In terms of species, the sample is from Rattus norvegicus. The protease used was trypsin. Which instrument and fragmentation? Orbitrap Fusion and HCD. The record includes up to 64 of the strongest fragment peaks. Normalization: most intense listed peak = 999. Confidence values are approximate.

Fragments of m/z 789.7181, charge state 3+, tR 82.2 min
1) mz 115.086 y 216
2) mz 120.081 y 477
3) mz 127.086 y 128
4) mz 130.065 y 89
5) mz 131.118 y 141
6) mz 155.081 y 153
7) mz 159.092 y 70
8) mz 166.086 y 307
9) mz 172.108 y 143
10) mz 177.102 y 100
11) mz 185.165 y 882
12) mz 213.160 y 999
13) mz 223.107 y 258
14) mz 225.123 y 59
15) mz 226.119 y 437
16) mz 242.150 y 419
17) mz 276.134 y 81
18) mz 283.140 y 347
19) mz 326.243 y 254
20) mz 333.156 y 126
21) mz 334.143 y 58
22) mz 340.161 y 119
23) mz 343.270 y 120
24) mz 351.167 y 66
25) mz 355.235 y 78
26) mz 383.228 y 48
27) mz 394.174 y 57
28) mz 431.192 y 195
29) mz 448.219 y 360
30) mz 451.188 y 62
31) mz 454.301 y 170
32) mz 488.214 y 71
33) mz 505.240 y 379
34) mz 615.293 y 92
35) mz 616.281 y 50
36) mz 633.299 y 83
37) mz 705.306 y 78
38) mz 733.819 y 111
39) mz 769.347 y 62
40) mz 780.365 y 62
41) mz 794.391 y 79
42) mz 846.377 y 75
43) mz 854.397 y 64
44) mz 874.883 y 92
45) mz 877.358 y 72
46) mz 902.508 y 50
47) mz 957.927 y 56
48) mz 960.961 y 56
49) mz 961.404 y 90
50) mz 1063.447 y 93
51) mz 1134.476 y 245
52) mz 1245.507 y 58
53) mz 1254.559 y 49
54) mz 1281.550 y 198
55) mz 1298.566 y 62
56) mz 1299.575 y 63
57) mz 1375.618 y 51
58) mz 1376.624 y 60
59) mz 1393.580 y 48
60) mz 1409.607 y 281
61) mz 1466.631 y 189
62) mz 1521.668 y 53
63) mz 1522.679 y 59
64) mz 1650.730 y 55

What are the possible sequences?
- VILQPDVHPGNC[Carbamidomethyl]WAFQGPQGF (99%)

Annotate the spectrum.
{"120.081": "immonium F", "127.086": "internal PG-CO", "155.081": "internal PG", "159.092": "immonium W", "166.086": "y1", "185.165": "a2", "213.160": "b2", "223.107": "y2", "226.119": "internal QP", "242.150": "internal LQ", "276.134": "internal FQ", "283.140": "internal QGP", "326.243": "b3", "333.156": "y3-H2O", "334.143": "y3-NH3", "340.161": "internal GPQG", "351.167": "y3", "355.235": "internal ILQ", "431.192": "y4-NH3", "448.219": "y4", "454.301": "b4", "488.214": "y5-NH3", "505.240": "y5", "633.299": "y6", "780.365": "y7", "794.391": "b14++", "902.508": "b8"}

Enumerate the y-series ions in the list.
y1, y2, y3, y4, y5, y6 and y7.

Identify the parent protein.
Similar to SUN2 (Predicted), isoform CRA_a (Sun2, A6HST7), residues 603 to 623.